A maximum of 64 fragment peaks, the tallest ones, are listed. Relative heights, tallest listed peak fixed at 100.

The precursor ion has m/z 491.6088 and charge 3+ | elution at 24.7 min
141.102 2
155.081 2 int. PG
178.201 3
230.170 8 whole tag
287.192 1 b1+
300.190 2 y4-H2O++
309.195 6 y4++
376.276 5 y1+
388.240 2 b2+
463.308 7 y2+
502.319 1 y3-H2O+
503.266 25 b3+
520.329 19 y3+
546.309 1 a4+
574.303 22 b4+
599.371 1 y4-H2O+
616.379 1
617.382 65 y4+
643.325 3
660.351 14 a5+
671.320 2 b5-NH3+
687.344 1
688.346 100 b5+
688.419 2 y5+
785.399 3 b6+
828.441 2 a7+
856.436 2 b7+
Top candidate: [TMT6plex]-GTDANPAPGSK[TMT6plex]
Estimated probability: 99%
Modified residues: a TMT 6/10/11-plex tag on the N-terminus and a TMT 6/10/11-plex tag on K11 | Molecular formula: C57[13C]8H107N15[15N]2O21 | Precursor error: +0.6 ppm | Explained intensity: 96% | Bonds covered: 10 of 10

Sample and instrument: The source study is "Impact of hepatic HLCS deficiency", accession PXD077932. The sample comes from Mus musculus. Recorded for this sample: run type: fraction series; material: liver; genotype: Hlcs floxed; time: 24 h fasted; tmt mix: eGFP-injected control and iCre-injected Hlcs liver knockout; fraction: 17. The protease used was trypsin. Peptides were fragmented with HCD and the spectra were recorded on Orbitrap Fusion Lumos.